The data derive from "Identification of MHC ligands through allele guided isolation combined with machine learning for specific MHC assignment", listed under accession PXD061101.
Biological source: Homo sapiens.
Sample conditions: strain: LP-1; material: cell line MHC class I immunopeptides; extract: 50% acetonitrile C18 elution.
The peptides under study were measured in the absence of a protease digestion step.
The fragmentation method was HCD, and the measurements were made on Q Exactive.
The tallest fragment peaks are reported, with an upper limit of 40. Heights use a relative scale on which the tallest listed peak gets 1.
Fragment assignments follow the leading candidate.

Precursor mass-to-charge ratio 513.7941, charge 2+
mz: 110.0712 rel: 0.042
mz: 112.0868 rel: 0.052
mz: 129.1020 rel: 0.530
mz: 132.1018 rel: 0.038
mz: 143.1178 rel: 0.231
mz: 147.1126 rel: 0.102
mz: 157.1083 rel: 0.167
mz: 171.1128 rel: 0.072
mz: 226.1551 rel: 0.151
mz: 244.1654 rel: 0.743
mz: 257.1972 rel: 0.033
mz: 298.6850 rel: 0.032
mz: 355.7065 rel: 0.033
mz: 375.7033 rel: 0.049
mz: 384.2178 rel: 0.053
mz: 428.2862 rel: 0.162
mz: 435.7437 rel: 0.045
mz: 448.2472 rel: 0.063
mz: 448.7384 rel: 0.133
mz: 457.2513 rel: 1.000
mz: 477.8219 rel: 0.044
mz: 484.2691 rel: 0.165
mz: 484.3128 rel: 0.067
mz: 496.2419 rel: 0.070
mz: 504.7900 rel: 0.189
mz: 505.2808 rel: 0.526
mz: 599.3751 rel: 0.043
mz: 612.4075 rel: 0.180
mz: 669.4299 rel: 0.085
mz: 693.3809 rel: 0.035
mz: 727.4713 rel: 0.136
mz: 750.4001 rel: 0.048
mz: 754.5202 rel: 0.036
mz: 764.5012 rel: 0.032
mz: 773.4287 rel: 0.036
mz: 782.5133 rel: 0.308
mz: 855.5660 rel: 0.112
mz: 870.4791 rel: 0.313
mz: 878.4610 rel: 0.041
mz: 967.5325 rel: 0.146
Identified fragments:
ion	m/z
imm R-17	112.0868
y1	132.1018
b5^2	298.6850
b6^2	355.7065
b7-17^2	375.7033
b7^2	384.2178
y8^2	435.7437
b8^2	448.2472
internal-SVRN	457.2513
precursor-18^2	504.7900
precursor-17^2	505.2808
b6-17	693.3809
b7-17	750.4001
y7	773.4287
y8	870.4791
b8-17	878.4610
Proposed peptide: RPSVRNGQL
Probability correct: 0.99
Mods: none | Precursor error: +0.6 ppm | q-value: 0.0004 | From protein: Elongator complex protein 4 (ELP4, Q96EB1) | Position in protein: 53-61 | Protein's organism: Homo sapiens | Measured neutral mass: 1025.574 Da | Order not fixed by the main ion series: S3-R5